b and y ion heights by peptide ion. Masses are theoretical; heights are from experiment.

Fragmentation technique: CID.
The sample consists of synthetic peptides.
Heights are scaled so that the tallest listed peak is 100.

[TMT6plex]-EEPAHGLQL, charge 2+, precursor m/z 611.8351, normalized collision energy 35
260.160 = 5 (y(2)+), 359.213 = 2 (b(1)+), 373.245 = 1 (y(3)+), 397.206 = 15 (b(5)++), 425.716 = 58 (b(6)++),
430.266 = 3 (y(4)+), 432.732 = 1 (y(8)++), 482.258 = 45 (b(7)++), 488.255 = 12 (b(2)+), 546.288 = 100 (b(8)++),
567.325 = 12 (y(5)+), 585.308 = 1 (b(3)+), 656.345 = 20 (b(4)+), 735.415 = 8 (y(7)+), 793.404 = 37 (b(5)+),
850.426 = 7 (b(6)+), 864.457 = 1 (y(8)+), 963.510 = 22 (b(7)+)

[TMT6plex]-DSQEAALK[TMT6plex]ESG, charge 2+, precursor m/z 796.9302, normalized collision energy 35
345.197 = 22 (b(1)+), 432.229 = 8 (b(2)+), 560.288 = 16 (b(3)+), 649.372 = 32 (y(4)+), 651.377 = 63 (b(8)++),
689.330 = 44 (b(4)+), 715.898 = 100 (b(9)++), 759.414 = 41 (b(10)++), 760.367 = 32 (b(5)+), 762.456 = 26 (y(5)+),
831.405 = 33 (b(6)+), 833.493 = 27 (y(6)+), 904.530 = 49 (y(7)+), 944.489 = 27 (b(7)+), 1033.573 = 23 (y(8)+),
1161.631 = 10 (y(9)+), 1248.663 = 40 (y(10)+)

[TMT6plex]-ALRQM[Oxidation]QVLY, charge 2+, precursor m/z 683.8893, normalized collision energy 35
487.276 = 6 (b(6)++), 536.810 = 38 (b(7)++), 570.393 = 6 (b(3)+), 593.352 = 100 (b(8)++)

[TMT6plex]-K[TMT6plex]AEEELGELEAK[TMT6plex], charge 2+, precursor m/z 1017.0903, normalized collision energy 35
376.276 = 60 (y(1)+), 447.313 = 94 (y(2)+), 559.319 = 18 (y(8)++), 576.355 = 41 (y(3)+), 579.842 = 2 (b(6)++),
587.428 = 90 (b(1)+), 608.353 = 13 (b(7)++), 623.840 = 1 (y(9)++), 658.465 = 31 (b(2)+), 672.874 = 17 (b(8)++),
688.361 = 3 (y(10)++), 689.440 = 92 (y(4)+), 729.416 = 25 (b(9)++), 787.508 = 57 (b(3)+), 793.938 = 26 (b(10)++),
818.482 = 21 (y(5)+), 829.456 = 38 (b(11)++), 875.504 = 93 (y(6)+), 916.550 = 82 (b(4)+), 988.588 = 92 (y(7)+),
1045.593 = 98 (b(5)+), 1117.630 = 61 (y(8)+), 1158.677 = 60 (b(6)+), 1215.698 = 24 (b(7)+), 1246.673 = 61 (y(9)+),
1344.741 = 100 (b(8)+), 1375.715 = 33 (y(10)+), 1446.753 = 90 (y(11)+), 1457.825 = 40 (b(9)+), 1586.868 = 99 (b(10)+),
1657.905 = 39 (b(11)+)

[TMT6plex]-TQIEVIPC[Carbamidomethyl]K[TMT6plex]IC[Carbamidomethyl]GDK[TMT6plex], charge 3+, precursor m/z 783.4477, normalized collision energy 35
331.218 = 6 (b(1)+), 376.276 = 37 (y(1)+), 459.276 = 14 (b(2)+), 491.303 = 1 (y(2)+), 548.324 = 7 (y(3)+),
572.361 = 9 (b(3)+), 589.852 = 3 (y(6)++), 669.867 = 2 (y(7)++), 701.403 = 32 (b(4)+), 708.355 = 18 (y(4)+),
718.394 = 100 (y(8)++), 764.452 = 17 (b(9)++), 774.936 = 8 (y(9)++), 800.472 = 34 (b(5)+), 821.439 = 26 (y(5)+),
824.470 = 16 (y(10)++), 888.991 = 12 (y(11)++), 901.009 = 7 (b(11)++), 913.556 = 40 (b(6)+), 929.520 = 3 (b(12)++),
945.533 = 14 (y(12)++), 987.034 = 69 (b(13)++), 1009.563 = 9 (y(13)++), 1010.608 = 5 (b(7)+), 1170.639 = 1 (b(8)+),
1178.697 = 1 (y(6)+), 1338.727 = 2 (y(7)+), 1435.780 = 16 (y(8)+), 1548.864 = 2 (y(9)+)

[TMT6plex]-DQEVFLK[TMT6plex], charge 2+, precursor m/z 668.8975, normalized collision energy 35
345.197 = 58 (b(1)+), 376.276 = 66 (y(1)+), 473.256 = 33 (b(2)+), 489.360 = 49 (y(2)+), 602.298 = 100 (b(3)+),
636.428 = 93 (y(3)+), 701.367 = 64 (b(4)+), 735.497 = 71 (y(4)+), 848.435 = 58 (b(5)+), 864.539 = 31 (y(5)+),
961.519 = 50 (b(6)+), 992.598 = 43 (y(6)+)

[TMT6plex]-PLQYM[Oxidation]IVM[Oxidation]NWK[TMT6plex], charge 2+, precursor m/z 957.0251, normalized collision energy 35
376.276 = 55 (y(1)+), 440.307 = 47 (b(2)+), 562.355 = 59 (y(2)+), 568.366 = 100 (b(3)+), 673.346 = 4 (y(8)++),
676.398 = 51 (y(3)+), 731.429 = 79 (b(4)+), 737.375 = 4 (y(9)++), 823.433 = 42 (y(4)+), 878.464 = 46 (b(5)+),
922.502 = 38 (y(5)+), 991.548 = 37 (b(6)+), 1035.586 = 29 (y(6)+), 1090.617 = 58 (b(7)+), 1182.621 = 17 (y(7)+),
1237.652 = 14 (b(8)+), 1345.685 = 37 (y(8)+), 1351.695 = 14 (b(9)+), 1473.743 = 36 (y(9)+), 1537.774 = 19 (b(10)+),
1586.827 = 3 (y(10)+)